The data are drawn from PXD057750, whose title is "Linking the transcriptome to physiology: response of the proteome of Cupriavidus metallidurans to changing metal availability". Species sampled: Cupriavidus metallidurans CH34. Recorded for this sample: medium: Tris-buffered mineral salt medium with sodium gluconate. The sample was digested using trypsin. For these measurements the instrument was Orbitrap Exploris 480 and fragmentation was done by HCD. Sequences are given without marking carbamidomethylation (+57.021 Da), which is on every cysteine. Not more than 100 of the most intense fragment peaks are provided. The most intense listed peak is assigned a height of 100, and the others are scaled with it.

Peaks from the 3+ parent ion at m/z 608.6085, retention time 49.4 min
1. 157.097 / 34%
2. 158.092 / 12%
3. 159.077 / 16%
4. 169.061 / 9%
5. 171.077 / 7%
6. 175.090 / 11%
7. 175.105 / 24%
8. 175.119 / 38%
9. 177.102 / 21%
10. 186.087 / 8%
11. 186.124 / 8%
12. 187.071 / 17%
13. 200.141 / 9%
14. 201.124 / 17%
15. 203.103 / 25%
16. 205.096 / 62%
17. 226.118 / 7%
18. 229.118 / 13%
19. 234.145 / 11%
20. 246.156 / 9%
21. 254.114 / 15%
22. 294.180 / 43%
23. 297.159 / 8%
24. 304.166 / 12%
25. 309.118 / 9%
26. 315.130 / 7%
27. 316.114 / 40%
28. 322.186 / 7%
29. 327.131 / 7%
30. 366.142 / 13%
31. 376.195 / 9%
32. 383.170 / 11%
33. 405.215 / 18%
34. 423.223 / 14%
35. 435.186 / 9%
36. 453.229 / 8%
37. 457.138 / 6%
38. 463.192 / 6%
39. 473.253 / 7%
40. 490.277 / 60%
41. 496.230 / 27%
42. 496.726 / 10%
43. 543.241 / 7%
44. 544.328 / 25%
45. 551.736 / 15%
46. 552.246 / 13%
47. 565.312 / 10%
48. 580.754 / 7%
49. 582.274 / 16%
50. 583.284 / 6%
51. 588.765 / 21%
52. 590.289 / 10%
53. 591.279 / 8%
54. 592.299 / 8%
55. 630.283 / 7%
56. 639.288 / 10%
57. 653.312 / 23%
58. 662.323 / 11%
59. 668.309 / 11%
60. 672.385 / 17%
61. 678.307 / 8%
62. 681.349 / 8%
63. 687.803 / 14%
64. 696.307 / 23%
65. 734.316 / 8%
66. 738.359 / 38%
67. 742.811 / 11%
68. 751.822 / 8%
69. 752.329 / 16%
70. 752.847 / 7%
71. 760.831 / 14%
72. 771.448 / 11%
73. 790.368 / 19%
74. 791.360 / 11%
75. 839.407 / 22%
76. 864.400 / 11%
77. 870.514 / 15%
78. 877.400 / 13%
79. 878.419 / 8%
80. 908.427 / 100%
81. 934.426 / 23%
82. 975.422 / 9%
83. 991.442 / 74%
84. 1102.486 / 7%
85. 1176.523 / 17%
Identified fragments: 991.442 -> y9 | 205.096 -> b2 | 490.277 -> y4 | 175.119 -> y1 | 496.230 -> y9++ | 653.312 -> y5 | 934.426 -> y8 | 696.307 -> y14++ | 588.765 -> y11++ | 177.102 -> a2 | 790.368 -> y6 | 1176.523 -> y11 | 551.736 -> y10-NH3++ | 760.831 -> y15++ | 687.803 -> y14-NH3++ | 877.400 -> y7 | 304.166 -> b3 | 158.092 -> y1-NH3 | 639.288 -> y12++ | 246.156 -> y2 | 376.195 -> y3-NH3 | 751.822 -> y15-H2O++ | 630.283 -> b7-H2O | 473.253 -> y4-NH3
Putative peptide: FGVEGGTGQGGSHM(diox)PFAR
Conf.: 0.90
Other possibilities: none
Chemical formula: C77H114N24O26S; Theoretical neutral mass: 1822.8057 Da; Precursor error: -1.1 ppm; Protein's organism: Cupriavidus metallidurans; Precursor neutral mass: 1822.804 Da; Order not shown by the fragments: F1-G2, G8-Q9, P15-F16